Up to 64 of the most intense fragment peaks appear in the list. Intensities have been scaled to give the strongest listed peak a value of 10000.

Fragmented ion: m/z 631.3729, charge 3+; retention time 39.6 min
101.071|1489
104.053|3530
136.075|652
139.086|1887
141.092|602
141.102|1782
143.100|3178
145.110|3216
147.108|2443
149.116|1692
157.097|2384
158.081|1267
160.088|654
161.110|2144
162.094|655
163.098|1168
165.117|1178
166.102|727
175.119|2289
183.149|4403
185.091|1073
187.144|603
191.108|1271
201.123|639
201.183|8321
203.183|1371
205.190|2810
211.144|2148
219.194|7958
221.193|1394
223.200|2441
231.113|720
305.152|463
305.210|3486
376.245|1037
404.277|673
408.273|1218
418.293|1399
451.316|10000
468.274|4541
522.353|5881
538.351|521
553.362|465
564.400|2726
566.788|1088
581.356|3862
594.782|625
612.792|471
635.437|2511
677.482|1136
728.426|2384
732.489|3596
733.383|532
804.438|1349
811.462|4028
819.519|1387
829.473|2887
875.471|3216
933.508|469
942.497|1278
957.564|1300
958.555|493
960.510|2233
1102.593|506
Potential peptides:
- (+304.21)-YIFTMLSPLAK(+304.21): 0.90
Theoretical neutral mass: 1891.1103 Da | Explained intensity: 39% | Cleavages seen: 10 of 10 | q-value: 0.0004 | Protein match: DNA topoisomerase 2 (A0A3Q1GIM0) | Location: 815-825 | Protein's organism: Acanthochromis polyacanthus | Order not fixed by the main ion series: none
Matched peaks: 451.316 (y1 +K(+304.21)); 522.353 (y2 +A); 635.437 (y3 +L); 732.489 (y4 +P); 819.519 (y5 +S); 468.274 (b1 +(+304.21)-Y); 581.356 (b2 +I); 728.426 (b3 +F); 829.473 (b4 +T); 960.510 (b5 +M); 811.462 (b4-H2O); 942.497 (b5-H2O); 553.362 (a2); 104.053 (immonium M); 136.075 (immonium Y); 305.210 (cleaved tag)

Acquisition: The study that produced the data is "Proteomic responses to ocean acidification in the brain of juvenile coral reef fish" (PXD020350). organism=Acanthochromis polyacanthus. Enzymatic digestion was performed using trypsin. These spectra were measured on Q Exactive HF.